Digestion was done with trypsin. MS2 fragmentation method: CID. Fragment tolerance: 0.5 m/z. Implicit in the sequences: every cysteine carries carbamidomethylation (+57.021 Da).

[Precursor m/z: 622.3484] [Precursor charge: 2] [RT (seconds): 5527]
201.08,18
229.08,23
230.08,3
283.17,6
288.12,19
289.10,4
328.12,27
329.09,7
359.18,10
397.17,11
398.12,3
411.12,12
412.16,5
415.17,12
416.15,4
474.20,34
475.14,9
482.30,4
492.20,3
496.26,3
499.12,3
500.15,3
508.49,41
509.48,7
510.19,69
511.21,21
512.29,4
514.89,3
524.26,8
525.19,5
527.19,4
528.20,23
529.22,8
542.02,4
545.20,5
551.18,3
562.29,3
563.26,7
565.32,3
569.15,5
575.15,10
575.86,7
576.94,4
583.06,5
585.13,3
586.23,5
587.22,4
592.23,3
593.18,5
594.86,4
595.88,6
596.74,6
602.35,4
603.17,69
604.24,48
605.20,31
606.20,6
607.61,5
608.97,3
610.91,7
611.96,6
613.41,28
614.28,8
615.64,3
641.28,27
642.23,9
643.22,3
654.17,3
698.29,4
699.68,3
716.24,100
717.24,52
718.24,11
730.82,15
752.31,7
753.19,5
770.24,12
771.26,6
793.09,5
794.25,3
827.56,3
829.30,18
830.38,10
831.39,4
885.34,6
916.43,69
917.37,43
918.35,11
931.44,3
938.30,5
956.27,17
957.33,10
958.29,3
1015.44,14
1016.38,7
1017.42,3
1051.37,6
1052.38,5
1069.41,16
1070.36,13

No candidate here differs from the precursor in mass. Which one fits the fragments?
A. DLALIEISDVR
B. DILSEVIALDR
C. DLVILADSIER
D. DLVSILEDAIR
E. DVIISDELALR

Answer: D
How many b and y ions does each candidate match? 8 for A, 8 for B, 8 for C, 19 for D and 12 for E.

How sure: 99%
Fragment ions:
- 288.12: y(2)
- 359.18: y(3)
- 474.20: y(4)
- 603.17: y(5)
- 716.24: y(6)
- 829.30: y(7)
- 916.43: y(8)
- 1015.44: y(9)
- 508.49: y(9)^2
- 229.08: b(2)
- 328.12: b(3)
- 528.20: b(5)
- 641.28: b(6)
- 770.24: b(7)
- 885.34: b(8)
- 956.27: b(9)
- 1069.41: b(10)
- 698.29: y(6)-18
- 397.17: b(4)-18
- 510.19: b(5)-18
- 752.31: b(7)-18
- 938.30: b(9)-18
- 1051.37: b(10)-18
- 201.08: a(2)
- 415.17: b(4) or y(7)^2
- 613.41: prec-18^2
- 475.14: y(4)+i
- 511.21: b(5)-18+i
- 529.22: b(5)+i
- 642.23: b(6)+i
- 717.24: y(6)+i
- 771.26: b(7)+i
- 830.38: y(7)+i
- 917.37: y(8)+i
- 957.33: b(9)+i
- 1016.38: y(9)+i
- 1070.36: b(10)+i